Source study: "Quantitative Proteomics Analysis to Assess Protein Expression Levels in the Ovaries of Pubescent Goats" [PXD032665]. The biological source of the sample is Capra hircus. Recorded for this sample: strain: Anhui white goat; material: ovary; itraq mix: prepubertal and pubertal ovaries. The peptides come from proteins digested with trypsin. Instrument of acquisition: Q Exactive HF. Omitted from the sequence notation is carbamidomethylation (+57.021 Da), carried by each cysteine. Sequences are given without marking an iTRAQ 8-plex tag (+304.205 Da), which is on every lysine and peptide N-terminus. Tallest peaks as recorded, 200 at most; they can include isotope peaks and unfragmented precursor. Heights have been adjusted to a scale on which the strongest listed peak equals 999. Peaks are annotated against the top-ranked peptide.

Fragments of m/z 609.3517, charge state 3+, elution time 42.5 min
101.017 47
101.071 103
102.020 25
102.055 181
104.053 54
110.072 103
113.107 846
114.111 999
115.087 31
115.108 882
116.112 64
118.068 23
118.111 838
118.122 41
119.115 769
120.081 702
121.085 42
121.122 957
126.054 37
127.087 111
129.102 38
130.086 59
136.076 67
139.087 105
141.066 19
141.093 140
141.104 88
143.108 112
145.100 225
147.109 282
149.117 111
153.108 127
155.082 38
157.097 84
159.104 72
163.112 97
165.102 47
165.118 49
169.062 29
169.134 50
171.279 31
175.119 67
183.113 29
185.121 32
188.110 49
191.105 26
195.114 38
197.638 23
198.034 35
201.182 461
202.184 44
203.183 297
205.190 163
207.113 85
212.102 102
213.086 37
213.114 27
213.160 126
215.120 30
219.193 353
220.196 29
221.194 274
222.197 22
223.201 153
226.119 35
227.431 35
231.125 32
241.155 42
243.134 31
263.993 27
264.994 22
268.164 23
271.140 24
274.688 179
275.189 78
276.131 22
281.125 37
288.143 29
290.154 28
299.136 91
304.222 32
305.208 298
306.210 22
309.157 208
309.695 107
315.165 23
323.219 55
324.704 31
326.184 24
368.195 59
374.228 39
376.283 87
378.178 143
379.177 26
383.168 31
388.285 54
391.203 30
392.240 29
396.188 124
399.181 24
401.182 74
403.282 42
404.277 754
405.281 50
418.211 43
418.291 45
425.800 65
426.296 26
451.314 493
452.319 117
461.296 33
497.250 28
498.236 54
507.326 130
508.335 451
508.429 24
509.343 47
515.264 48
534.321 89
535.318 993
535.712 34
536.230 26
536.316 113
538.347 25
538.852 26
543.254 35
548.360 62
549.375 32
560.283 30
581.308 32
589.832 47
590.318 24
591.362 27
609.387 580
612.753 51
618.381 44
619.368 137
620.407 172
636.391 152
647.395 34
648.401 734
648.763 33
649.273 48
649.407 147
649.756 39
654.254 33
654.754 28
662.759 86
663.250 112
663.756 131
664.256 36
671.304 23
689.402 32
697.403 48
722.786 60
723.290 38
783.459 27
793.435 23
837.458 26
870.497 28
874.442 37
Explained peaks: y1 (451.314), y2 (508.335), y3 (636.391), y4 (783.459), y5 (870.497), b1 (404.277), b2 (535.318), b3 (648.401), y3-18 (618.381), y3-17 (619.368), y8-17^2+ (581.308), a1 (376.283), a2 (507.326), a3 (620.407), PPNS internal (396.188), PPNSF internal (543.254), PPNSFQ internal (671.304), immonium Q (101.071), immonium M (104.053), tag ion (305.208), reporter (113.107), reporter (114.111), reporter (115.108), reporter (116.112), reporter (118.111), reporter (118.122), reporter (119.115), reporter (121.122), tag ion 13C (306.210), b1 13C (405.281), y1 13C (452.319), y2 13C (509.343), b2 13C (536.316), b3 13C (649.407)
Best candidate: VMLPPNSFQGK
Estimated confidence: secure
Competing matches: none in contention
PTMs: only the fixed ones
Mass error: -2.7 ppm
Intensity explained: 53%
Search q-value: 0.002